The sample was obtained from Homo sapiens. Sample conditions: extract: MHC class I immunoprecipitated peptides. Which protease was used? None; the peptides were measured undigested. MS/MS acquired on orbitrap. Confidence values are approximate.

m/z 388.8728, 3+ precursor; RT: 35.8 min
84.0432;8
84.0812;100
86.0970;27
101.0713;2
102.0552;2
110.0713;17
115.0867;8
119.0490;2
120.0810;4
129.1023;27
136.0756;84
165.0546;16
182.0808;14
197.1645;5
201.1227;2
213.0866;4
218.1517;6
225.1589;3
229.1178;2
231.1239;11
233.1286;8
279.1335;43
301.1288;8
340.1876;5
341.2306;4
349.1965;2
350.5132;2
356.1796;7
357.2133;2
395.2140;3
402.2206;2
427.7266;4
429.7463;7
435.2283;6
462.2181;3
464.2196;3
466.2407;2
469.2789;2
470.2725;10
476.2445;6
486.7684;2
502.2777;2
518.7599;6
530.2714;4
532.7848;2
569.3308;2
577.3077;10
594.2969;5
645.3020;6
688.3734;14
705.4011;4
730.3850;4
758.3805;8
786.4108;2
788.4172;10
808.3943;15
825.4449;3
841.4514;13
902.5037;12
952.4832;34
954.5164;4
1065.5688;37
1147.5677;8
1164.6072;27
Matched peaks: 182.08 -> y1 +Y, 279.13 -> y2 +P, 808.39 -> y6, 462.22 -> y7^2 +D, 518.76 -> y8^2 +L, 357.21 -> b3 +KLD, 225.16 -> b2-NH3, 340.19 -> b3-NH3, 569.33 -> b5-NH3, 705.40 -> b6-H2O, 435.23 -> b7-NH3^2, 1164.61 -> parent, 530.27 -> internal TKHY, 84.08 -> Imm-K-NH3, 86.10 -> Imm-L/I, 110.07 -> Imm-H, 136.08 -> Imm-Y
Potential peptides:
1. KLDTKHYPY	very high
Calculated mass: 1163.5975 Da | Precursor error: -0.8 ppm | Cleavages seen: 5 of 8 | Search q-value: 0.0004 | Organism: Homo sapiens | Neutral mass: 1163.597 Da | Order taken from the database: T4-Y7